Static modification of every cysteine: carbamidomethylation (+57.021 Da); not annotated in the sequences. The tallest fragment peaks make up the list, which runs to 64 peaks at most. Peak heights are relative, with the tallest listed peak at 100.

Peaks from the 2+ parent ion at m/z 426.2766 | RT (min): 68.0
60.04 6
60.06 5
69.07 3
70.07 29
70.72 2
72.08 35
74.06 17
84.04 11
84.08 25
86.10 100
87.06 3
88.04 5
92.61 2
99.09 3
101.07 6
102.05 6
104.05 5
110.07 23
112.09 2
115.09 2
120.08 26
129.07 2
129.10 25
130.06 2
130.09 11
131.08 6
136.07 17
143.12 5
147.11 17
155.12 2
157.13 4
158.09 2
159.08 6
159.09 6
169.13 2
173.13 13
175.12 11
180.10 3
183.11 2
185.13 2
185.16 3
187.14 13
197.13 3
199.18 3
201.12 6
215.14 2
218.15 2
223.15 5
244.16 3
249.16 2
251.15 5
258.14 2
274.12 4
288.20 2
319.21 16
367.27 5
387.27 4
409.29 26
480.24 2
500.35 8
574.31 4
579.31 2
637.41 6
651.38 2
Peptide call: TIHVLLR, probability 80%
Measured neutral mass: 850.539 Da
Explained peaks: {"175.12": "y_1", "288.20": "y_2", "500.35": "y_4", "637.41": "y_5", "319.21": "y_5^2+", "215.14": "b_2", "158.09": "y_1-NH3", "197.13": "b_2-H2O", "74.06": "a_1", "187.14": "a_2", "223.15": "IH-CO internal", "251.15": "IH internal", "72.08": "imm(V)", "86.10": "imm(L/I)", "110.07": "imm(H)", "112.09": "imm(R-NH3)"}

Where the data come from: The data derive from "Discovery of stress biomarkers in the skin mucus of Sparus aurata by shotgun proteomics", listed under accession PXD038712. Derived from Sparus aurata. The enzyme used for digestion was trypsin. The mass spectrometer used for acquisition was Q Exactive.